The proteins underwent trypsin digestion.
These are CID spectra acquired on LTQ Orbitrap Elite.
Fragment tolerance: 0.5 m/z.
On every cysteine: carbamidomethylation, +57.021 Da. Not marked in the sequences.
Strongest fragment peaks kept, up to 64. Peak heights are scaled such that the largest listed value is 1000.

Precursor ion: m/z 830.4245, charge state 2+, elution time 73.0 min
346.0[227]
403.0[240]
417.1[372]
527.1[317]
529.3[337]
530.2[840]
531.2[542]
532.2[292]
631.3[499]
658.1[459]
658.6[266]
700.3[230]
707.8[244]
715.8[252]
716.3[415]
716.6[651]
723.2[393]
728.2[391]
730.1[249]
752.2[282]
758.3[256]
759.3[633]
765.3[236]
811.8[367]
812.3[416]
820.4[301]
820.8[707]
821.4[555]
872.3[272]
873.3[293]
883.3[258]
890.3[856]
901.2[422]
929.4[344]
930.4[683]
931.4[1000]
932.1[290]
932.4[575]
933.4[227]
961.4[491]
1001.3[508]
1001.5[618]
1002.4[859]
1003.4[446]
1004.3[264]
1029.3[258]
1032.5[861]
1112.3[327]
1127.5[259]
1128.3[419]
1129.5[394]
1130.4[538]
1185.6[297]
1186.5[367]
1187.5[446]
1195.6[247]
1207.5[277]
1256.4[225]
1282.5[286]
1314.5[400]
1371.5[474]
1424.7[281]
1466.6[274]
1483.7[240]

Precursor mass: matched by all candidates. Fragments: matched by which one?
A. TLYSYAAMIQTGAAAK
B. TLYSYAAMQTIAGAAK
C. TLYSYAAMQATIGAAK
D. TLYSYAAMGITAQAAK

Option B.

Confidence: 99%
Peaks accounted for: 346.0: y4, 417.1: y5, 530.2: y6, 631.3: y7, 723.2: y14²⁺, 752.2: b7-H2O, 759.3: y8, 821.4: p-H2O²⁺, 872.3: y9-H2O, 873.3: a8 or y9-NH3, 883.3: b8-H2O, 890.3: y9, 901.2: b8, 961.4: y10, 1029.3: b9, 1032.5: y11, 1130.4: b10, 1195.6: y12, 1282.5: y13, 1314.5: b12, 1371.5: b13